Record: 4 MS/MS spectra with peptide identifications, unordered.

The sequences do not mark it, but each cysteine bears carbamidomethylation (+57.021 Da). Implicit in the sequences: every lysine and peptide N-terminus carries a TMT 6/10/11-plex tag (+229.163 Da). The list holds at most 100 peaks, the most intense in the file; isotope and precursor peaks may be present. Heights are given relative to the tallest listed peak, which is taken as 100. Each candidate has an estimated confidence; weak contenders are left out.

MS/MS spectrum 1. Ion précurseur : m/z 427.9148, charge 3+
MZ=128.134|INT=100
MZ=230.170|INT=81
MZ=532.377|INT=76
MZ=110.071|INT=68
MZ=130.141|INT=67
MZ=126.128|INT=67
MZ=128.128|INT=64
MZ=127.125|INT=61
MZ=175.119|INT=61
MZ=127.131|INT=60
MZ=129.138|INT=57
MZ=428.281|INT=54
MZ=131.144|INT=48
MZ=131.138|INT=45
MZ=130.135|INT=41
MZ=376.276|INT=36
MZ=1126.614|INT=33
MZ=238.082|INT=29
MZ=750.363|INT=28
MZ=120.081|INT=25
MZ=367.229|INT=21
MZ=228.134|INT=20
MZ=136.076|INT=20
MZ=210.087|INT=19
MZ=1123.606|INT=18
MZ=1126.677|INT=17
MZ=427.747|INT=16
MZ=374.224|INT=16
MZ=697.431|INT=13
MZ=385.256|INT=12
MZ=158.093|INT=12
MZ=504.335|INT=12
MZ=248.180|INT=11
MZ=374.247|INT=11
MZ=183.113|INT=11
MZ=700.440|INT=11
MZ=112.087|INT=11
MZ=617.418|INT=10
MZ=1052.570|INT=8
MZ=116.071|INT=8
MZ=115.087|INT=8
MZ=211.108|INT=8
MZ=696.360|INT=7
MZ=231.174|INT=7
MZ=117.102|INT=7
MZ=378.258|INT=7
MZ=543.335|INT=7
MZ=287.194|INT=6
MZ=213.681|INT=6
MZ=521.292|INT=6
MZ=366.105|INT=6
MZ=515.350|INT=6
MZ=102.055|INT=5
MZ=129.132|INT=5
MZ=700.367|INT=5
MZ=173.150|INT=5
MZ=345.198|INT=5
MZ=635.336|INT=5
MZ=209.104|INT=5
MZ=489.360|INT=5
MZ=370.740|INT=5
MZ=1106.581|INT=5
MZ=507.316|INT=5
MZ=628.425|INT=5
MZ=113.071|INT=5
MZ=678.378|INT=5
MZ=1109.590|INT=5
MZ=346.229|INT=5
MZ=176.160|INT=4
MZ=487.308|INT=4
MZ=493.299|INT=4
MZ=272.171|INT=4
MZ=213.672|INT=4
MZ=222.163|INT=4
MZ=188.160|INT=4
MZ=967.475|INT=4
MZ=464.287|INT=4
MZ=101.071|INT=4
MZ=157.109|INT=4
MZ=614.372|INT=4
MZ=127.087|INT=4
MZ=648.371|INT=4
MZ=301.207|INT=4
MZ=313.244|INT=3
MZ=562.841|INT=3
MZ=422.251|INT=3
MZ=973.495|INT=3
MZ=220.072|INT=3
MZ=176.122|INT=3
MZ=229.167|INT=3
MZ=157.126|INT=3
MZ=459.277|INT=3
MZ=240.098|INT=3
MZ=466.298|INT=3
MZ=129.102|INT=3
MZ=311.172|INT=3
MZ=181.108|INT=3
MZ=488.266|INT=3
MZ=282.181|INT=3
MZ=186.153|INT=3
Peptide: GSFNDKR
Match confidence: 0.98
Peak assignments:
y1 175.119
y2 532.377
b1 287.194
b2 374.224
b3 521.292
b4 635.336
b5 750.363
y1-18 157.109
y1-17 158.093
y2-17 515.350
a2 346.229
a3 493.299
immonium R-17 112.087
immonium F 120.081
intact tag 230.170
reporter 126.128
reporter 127.125
reporter 127.131
reporter 128.128
reporter 128.134
reporter 129.132
reporter 129.138
reporter 130.135
reporter 130.141
reporter 131.138
reporter 131.144
y1 iso1 176.122
intact tag iso1 231.174

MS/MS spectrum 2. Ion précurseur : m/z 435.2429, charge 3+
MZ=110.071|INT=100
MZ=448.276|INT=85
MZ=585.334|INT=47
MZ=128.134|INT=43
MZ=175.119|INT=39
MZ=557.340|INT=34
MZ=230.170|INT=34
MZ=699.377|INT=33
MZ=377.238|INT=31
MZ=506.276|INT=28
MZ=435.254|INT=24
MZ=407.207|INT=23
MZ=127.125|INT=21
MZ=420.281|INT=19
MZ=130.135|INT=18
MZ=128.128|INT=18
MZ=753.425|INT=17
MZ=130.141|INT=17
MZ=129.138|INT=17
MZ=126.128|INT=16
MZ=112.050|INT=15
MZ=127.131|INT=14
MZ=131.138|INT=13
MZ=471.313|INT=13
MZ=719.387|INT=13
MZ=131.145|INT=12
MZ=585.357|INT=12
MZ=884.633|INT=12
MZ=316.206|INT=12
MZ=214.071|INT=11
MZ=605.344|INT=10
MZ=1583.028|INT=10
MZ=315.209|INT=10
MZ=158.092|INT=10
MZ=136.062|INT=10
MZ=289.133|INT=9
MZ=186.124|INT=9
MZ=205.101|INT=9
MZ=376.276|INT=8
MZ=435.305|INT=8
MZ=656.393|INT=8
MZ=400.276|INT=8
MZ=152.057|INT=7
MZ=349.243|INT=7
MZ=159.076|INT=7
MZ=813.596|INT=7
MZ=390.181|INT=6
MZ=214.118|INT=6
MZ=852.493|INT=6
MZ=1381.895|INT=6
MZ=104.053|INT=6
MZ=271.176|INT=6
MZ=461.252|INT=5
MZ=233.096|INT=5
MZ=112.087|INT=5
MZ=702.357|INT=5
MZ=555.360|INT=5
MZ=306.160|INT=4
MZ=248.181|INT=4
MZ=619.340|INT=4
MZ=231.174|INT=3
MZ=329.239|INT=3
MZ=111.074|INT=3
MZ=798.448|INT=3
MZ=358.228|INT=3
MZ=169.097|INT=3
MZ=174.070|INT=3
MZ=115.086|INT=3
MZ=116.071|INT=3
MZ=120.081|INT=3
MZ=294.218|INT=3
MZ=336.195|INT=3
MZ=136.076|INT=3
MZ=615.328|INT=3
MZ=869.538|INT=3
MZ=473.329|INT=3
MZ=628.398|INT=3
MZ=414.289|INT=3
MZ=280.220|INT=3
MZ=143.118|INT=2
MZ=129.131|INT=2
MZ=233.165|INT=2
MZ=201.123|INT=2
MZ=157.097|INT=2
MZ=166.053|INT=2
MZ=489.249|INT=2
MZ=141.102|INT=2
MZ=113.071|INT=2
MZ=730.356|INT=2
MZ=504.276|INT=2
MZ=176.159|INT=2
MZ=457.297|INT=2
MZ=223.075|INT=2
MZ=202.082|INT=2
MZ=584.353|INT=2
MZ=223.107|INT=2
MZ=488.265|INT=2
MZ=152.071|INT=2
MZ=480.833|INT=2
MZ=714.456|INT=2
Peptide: FAHNVVTMR
Match confidence: 0.99
Peak assignments:
y1 175.119
y2 306.160
y3 407.207
y4 506.276
y5 605.344
y6 719.387
b1 377.238
b2 448.276
b3 585.334
b4 699.377
b5 798.448
y1-17 158.092
y2-17 289.133
y3-17 390.181
y4-18 488.265
y4-17 489.249
y6-17 702.357
a1 349.243
a2 420.281
a3 557.340
int(NV-28) 186.124
int(VT) 201.123
int(TM-28) 205.101
int(NV) 214.118
int(TM) 233.096
immonium M 104.053
immonium H 110.071
immonium R-17 112.087
immonium F 120.081
intact tag 230.170
reporter 126.128
reporter 127.125
reporter 127.131
reporter 128.128
reporter 128.134
reporter 129.131
reporter 129.138
reporter 130.135
reporter 130.141
reporter 131.138
reporter 131.145
immonium H iso1 111.074
intact tag iso1 231.174

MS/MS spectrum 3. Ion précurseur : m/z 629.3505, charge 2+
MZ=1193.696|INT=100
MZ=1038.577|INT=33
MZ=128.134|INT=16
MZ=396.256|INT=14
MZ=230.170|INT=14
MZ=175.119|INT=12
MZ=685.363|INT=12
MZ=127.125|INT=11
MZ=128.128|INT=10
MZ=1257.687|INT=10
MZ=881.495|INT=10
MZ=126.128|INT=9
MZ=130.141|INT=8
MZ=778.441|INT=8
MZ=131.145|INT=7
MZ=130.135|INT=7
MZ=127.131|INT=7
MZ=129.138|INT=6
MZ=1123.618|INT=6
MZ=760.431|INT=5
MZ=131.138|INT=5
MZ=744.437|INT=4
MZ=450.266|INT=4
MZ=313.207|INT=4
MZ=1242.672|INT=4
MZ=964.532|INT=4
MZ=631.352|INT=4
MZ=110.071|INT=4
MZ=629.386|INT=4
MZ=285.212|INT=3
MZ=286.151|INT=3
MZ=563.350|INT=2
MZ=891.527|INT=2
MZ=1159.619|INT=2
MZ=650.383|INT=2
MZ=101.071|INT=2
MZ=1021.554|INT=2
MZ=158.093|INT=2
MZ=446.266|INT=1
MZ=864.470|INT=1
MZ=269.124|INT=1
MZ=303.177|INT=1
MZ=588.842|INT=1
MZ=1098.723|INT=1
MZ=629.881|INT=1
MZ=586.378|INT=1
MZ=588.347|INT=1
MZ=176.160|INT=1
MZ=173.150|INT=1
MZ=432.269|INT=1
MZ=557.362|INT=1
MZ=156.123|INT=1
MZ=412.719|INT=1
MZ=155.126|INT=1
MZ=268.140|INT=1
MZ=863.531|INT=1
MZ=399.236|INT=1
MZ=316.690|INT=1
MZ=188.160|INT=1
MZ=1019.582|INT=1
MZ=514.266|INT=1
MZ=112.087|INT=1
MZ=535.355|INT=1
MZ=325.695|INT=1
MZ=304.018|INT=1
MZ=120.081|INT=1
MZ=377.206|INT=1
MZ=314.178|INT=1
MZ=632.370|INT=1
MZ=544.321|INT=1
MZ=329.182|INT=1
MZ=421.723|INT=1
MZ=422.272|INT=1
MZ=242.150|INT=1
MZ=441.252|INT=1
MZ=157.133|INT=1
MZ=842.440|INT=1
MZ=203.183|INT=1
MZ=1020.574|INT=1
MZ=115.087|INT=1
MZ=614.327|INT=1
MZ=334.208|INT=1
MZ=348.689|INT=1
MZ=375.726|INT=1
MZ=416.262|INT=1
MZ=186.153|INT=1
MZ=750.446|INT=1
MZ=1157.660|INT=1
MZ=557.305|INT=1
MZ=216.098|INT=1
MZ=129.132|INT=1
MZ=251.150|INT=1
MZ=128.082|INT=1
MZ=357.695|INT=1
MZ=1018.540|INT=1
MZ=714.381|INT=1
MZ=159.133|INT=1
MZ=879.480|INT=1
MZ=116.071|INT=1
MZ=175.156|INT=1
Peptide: M[+15.9949]HLSQIQR
Match confidence: 0.90
Peak assignments:
y1 175.119
y2 303.177
y3 416.262
y4 544.321
y5 631.352
y6 744.437
y7 881.495
y7^2 441.252
b1 377.206
b2 514.266
b4 714.381
b4^2 357.695
b5 842.440
b5^2 421.723
y1-17 158.093
y2-17 286.151
y3-17 399.236
y5-17 614.327
y7-17 864.470
b2-64 450.266
b3-64 563.350
b4-64 650.383
b4-18^2 348.689
b5-64 778.441
b5-18^2 412.719
b6-64 891.527
b7-64 1019.582
precursor 1257.687
immonium Q 101.071
immonium H 110.071
immonium R-17 112.087
intact tag 230.170
reporter 126.128
reporter 127.125
reporter 127.131
reporter 128.128
reporter 128.134
reporter 129.132
reporter 129.138
reporter 130.135
reporter 130.141
reporter 131.138
reporter 131.145

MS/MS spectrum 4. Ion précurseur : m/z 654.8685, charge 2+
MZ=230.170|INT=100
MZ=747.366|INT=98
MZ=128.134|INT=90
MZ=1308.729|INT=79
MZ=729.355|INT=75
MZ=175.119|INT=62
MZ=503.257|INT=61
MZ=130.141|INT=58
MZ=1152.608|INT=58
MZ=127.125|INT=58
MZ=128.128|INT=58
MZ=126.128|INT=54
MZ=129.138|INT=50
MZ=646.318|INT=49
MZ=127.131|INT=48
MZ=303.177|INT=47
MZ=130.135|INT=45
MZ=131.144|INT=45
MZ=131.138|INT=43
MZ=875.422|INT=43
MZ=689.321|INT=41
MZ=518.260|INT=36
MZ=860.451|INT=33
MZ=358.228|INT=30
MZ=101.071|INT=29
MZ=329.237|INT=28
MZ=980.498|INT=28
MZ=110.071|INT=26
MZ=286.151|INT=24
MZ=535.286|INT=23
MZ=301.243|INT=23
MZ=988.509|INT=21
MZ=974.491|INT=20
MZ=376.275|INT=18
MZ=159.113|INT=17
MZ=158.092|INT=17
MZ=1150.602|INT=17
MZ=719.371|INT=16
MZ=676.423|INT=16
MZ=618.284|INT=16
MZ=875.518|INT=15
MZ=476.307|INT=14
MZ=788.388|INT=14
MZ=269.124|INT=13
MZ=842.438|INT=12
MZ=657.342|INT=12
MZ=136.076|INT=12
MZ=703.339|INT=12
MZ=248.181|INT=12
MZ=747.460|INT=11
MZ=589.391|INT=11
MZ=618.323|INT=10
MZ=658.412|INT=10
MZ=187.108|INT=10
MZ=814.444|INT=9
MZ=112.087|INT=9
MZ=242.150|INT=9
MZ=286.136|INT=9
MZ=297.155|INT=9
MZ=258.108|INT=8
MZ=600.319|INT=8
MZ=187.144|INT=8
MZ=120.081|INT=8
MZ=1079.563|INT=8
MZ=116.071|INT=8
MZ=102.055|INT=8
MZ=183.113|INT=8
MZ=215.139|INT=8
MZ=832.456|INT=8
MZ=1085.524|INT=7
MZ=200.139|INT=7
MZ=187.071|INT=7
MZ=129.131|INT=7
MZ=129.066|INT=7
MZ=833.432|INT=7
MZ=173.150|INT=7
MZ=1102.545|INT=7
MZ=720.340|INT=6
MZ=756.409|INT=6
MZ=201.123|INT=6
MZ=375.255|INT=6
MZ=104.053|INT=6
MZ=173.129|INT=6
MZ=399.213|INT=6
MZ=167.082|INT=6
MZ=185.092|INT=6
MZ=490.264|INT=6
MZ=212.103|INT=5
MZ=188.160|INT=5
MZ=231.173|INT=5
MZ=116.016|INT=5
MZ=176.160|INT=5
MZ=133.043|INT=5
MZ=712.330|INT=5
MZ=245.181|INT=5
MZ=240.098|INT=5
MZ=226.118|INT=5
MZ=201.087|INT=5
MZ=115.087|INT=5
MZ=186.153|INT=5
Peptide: VFLSAQMQR
Match confidence: 0.99
Peak assignments:
y1 175.119
y2 303.177
y6 720.340
y7 833.432
y8 980.498
b1 329.237
b2 476.307
b3 589.391
b4 676.423
b5 747.460
b6 875.518
y1-17 158.092
y2-17 286.151
b4-18 658.412
a1 301.243
precursor 1308.729
immonium Q 101.071
immonium M 104.053
immonium R-17 112.087
immonium F 120.081
intact tag 230.170
reporter 126.128
reporter 127.125
reporter 127.131
reporter 128.128
reporter 128.134
reporter 129.131
reporter 129.138
reporter 130.135
reporter 130.141
reporter 131.138
reporter 131.144
intact tag iso1 231.173

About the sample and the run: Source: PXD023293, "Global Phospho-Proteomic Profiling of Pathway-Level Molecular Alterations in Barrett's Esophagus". The sample was sourced from Homo sapiens. Digestion: trypsin. MS used: Q Exactive HF-X. Fragment peaks have been charge-reduced to 1+ wherever their charge could be determined.